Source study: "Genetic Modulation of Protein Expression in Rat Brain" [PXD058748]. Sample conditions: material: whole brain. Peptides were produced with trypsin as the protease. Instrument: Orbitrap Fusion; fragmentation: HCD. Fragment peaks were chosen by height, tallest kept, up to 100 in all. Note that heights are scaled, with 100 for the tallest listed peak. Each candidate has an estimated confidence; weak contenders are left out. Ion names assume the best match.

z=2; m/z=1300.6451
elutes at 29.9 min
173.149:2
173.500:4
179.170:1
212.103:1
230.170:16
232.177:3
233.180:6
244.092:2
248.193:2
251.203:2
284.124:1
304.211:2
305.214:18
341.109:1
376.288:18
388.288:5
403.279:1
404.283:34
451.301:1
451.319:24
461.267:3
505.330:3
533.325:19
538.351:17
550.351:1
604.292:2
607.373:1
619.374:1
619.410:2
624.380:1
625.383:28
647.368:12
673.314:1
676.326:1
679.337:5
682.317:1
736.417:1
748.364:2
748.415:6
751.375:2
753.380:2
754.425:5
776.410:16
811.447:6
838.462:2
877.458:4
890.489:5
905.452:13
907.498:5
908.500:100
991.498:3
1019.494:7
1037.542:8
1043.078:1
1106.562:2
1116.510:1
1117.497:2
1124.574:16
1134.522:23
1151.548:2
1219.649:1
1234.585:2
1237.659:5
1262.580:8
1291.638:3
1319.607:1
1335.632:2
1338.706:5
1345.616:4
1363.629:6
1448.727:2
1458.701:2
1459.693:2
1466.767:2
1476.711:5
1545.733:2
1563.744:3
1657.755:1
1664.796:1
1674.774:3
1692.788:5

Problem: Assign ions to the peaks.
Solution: 244.092 (EN internal), 284.124 (EPG internal), 305.214 (intact tag), 376.288 (a1), 404.283 (b1), 451.319 (y1), 505.330 (a2), 533.325 (b2), 538.351 (y2), 607.373 (y3-H2O), 619.374 (a3), 625.383 (y3), 647.368 (b3), 736.417 (y4-H2O), 748.415 (a4), 754.425 (y4), 776.410 (b4), 811.447 (y5), 877.458 (a5), 890.489 (y6-H2O), 905.452 (b5), 908.500 (y6), 991.498 (a6), 1019.494 (b6), 1037.542 (y7), 1106.562 (y8-H2O), 1116.510 (b7-H2O), 1117.497 (b7-NH3), 1124.574 (y8), 1134.522 (b7), 1219.649 (y9-H2O), 1234.585 (a8), 1237.659 (y9), 1262.580 (b8), 1291.638 (p-H2O^2), 1335.632 (a9), 1338.706 (y10), 1345.616 (b9-H2O), 1363.629 (b9), 1448.727 (a10), 1458.701 (b10-H2O), 1459.693 (b10-NH3), 1466.767 (y11), 1476.711 (b10), 1545.733 (b11-H2O), 1563.744 (b11), 1664.796 (a12), 1674.774 (b12-H2O), 1692.788 (b12)

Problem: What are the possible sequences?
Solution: [+304.2071]-VENEENDQTLSEPGESSK[+304.2071]
Conf.: 0.99